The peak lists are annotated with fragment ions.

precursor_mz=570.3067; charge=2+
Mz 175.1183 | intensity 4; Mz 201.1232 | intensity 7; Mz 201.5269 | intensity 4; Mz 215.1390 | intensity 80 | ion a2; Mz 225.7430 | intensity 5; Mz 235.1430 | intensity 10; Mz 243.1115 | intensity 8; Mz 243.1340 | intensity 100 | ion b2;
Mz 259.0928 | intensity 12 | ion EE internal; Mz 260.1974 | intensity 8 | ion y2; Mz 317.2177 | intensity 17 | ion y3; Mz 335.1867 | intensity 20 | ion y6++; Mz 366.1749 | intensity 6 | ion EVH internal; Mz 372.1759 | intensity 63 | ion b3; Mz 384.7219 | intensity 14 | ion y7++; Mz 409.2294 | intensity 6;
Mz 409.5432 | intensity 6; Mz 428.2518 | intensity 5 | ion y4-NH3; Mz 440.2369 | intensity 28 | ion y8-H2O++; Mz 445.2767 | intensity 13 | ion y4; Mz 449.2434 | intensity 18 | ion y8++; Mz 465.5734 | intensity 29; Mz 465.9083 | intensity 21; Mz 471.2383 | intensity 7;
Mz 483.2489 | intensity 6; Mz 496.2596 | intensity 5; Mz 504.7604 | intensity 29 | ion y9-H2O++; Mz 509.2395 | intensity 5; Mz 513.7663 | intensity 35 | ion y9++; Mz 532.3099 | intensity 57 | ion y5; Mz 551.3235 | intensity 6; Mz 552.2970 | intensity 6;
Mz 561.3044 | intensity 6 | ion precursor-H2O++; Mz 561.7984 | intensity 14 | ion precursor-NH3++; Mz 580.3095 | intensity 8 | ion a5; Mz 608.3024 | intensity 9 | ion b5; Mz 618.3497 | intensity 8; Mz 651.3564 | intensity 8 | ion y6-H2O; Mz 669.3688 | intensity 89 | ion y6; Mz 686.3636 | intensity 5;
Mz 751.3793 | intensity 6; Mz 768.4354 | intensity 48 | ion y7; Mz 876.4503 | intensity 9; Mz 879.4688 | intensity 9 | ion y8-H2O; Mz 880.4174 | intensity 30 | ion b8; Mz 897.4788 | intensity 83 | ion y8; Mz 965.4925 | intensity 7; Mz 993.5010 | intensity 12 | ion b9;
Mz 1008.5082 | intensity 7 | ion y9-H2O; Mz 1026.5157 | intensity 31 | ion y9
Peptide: LEEVHSQGLK [99%]
Modified residues: none | Bond coverage: 9 of 9 | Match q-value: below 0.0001 | Residues whose order the peaks leave open: none

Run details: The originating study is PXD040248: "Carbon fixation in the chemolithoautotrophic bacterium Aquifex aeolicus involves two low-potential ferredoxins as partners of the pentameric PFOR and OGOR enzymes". Organism(s): Aquifex aeolicus. Sample details: strain: VF5; material: cells; medium: SME mineral medium with H2/CO2 and thiosulfate; time: late exponential phase; extract: soluble fraction. Digestion protease: trypsin. Instrument: Q Exactive; fragmentation: HCD.